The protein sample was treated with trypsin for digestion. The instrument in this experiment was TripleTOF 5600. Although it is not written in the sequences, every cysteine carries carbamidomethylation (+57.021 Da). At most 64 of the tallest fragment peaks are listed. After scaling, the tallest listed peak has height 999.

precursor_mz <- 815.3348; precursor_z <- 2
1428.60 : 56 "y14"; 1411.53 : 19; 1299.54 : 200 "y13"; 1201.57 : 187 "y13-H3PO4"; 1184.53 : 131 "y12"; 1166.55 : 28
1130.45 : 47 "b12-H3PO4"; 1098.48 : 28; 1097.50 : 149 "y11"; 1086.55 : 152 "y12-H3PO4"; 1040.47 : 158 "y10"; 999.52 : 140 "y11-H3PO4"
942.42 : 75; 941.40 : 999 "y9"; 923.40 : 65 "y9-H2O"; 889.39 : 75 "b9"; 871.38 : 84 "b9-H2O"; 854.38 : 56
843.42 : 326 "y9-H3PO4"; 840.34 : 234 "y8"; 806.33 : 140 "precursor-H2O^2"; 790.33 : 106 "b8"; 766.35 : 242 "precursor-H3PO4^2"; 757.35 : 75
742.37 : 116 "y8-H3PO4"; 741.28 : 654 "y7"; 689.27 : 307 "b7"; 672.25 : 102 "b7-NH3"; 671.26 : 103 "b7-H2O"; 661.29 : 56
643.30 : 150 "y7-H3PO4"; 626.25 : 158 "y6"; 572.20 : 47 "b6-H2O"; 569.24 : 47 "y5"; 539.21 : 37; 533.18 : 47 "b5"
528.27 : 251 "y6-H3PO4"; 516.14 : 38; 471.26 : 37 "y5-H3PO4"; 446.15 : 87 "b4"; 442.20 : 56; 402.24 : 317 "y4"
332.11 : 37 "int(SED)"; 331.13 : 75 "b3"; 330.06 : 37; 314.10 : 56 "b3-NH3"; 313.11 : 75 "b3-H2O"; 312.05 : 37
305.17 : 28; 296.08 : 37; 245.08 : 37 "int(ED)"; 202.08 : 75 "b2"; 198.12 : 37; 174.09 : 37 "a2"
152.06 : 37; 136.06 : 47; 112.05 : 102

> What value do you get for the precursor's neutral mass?
(m/z − 1.00728) × 2 = 1628.655 Da.

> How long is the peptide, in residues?
Residue count: 16.

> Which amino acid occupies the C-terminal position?
That is lysine (K).

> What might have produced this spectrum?
NSEDSGVTVDGS[Phospho]PSAK
Confidence: 98%
Other candidates: none in contention